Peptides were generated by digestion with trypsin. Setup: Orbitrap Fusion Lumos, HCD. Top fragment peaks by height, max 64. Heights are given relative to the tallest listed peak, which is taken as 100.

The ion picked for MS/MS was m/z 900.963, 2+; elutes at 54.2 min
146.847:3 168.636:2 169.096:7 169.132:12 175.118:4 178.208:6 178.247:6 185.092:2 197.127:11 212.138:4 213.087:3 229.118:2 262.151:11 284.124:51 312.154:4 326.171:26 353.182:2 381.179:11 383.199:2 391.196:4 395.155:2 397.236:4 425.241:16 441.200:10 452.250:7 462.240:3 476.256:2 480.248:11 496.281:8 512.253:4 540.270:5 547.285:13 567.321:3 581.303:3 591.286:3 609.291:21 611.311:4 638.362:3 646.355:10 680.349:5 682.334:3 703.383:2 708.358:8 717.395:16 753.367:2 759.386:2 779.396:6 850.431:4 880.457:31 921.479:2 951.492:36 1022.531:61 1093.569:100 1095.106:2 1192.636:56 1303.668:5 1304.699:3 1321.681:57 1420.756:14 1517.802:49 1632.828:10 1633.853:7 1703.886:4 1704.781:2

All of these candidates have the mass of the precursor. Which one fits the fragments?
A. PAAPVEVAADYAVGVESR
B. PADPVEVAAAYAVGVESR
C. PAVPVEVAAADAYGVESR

B; PADPVEVAAAYAVGVESR.

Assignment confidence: high, 99%
Identified fragments: 175.118 [y1]; 262.151 [y2]; 391.196 [y3]; 547.285 [y5]; 646.355 [y6]; 717.395 [y7]; 880.457 [y8]; 951.492 [y9]; 476.256 [y9(2+)]; 1022.531 [y10]; 1093.569 [y11]; 1192.636 [y12]; 1321.681 [y13]; 1420.756 [y14]; 1517.802 [y15]; 1632.828 [y16]; 169.096 [b2]; 284.124 [b3]; 381.179 [b4]; 480.248 [b5]; 609.291 [b6]; 708.358 [b7]; 779.396 [b8]; 850.431 [b9]; 921.479 [b10]; 1303.668 [y13-18]; 462.240 [b5-18]; 591.286 [b6-18]; 353.182 [a4]; 452.250 [a5]; 185.092 [internal-DP-28]; 197.127 [internal-PV]; 213.087 [internal-DP]; 229.118 [internal-VE]; 312.154 [internal-DPV]; 326.171 [internal-PVE]; 425.241 [internal-PVEV]; 441.200 [internal-DPVE]; 496.281 [internal-PVEVA]